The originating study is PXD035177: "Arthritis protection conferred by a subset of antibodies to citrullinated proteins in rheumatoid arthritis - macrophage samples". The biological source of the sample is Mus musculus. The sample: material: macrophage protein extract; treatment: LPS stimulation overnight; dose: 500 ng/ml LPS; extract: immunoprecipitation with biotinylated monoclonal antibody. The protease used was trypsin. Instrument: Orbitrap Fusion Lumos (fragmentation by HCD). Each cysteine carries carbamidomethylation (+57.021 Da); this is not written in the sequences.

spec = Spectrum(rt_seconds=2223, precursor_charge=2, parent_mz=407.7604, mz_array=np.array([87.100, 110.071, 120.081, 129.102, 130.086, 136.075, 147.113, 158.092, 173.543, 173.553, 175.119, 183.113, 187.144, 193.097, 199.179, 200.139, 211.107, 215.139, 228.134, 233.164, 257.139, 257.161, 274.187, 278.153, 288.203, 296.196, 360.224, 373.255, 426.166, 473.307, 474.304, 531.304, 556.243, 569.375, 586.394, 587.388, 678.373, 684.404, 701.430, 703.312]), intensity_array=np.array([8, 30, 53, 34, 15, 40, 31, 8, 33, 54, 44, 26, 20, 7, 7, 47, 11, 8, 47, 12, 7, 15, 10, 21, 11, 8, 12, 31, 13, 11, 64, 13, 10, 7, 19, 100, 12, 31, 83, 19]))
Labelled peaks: 158.092: y1-NH3, 175.119: y1, 187.144: internal LT-CO, 200.139: a2, 211.107: b2-NH3, 215.139: internal LT, 228.134: b2, 257.161: y2-NH3, 274.187: y2, 373.255: y3, 474.304: y4, 569.375: y5-H2O, 587.388: y5, 684.404: y6-NH3, 701.430: y6
Ranked matches:
  INLTVVR (prob. 0.99)
PTMs: none; Elemental formula: C36H67N11O10; Error: -1.2 ppm; Share of listed intensity explained: 51%; Cleavages seen: 6 of 6; From protein: C3H1-type domain-containing protein (Zc3h7a, Q3UBH9); Measured neutral mass: 813.506 Da